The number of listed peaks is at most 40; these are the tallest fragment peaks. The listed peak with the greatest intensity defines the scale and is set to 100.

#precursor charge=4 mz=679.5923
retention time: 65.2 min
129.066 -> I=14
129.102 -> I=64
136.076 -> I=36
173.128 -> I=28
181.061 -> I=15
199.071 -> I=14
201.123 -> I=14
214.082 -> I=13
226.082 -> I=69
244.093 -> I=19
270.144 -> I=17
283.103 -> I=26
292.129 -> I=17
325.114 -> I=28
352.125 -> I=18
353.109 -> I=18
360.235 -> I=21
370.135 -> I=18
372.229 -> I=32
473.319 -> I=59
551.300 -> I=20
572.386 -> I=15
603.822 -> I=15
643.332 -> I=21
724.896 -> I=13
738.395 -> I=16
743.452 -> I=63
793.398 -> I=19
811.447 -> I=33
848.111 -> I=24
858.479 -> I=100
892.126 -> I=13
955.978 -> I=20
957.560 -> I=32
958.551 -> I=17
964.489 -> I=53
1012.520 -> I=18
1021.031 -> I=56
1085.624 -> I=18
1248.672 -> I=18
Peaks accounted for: 360.235 y3 +GRK, 473.319 y4 +I, 572.386 y5 +V, 743.452 y7 +GN, 372.229 y7++, 858.479 y8 +D, 1248.672 y11 +YQV, 724.896 y13++ +SI, 964.489 y17++, 643.332 y17+++, 1021.031 y18++ +I, 244.093 b2 +EN, 129.102 y1-H2O, 955.978 y17-NH3++, 1012.520 y18-NH3++, 226.082 b2-H2O, 283.103 b3-H2O, 370.135 b4-H2O, 173.128 internal SI-CO, 201.123 internal SI, 292.129 internal YQ, 136.076 imm(Y)
Top candidate: ENGSSSIINNNHSIYQVDGNVIGRK
Probability correct: 0.99
PTMs: none
Formula: C113H183N37O41
Explained intensity: 69%
Cleavages seen: 10 of 24
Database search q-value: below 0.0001
Source protein: GATOR complex protein DEPDC5 isoform X1 (LOC113504386, A0A7E5WNV1)
Protein positions: 628-652
Species: Trichoplusia ni

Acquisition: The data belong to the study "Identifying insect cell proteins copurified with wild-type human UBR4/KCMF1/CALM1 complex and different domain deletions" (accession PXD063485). The biological material was derived from Trichoplusia ni. Human UBR4/KCMF1/CALM1 E4 ubiquitin ligase complexes (wild type and deletions of the KCMF1 ZZ-DZB domain, the UBR4 BS2 domain or the UBR4 UBL domain) were purified from insect cells. LC-MS identified insect proteins that copurify with the complexes, looking for proteins lost on domain deletion. Digests with three proteases were used to map the native N-termini of the copurified proteins. Each run is a combined search result covering several complex variants. Experimental condition: strain: High Five cells; material: purified recombinant human UBR4/KCMF1/CALM1 complex with copurified insect proteins; extract: HisTrap affinity and size-exclusion purification. Digestion enzyme: trypsin. MS2 spectra: HCD, acquired on Orbitrap Exploris 480.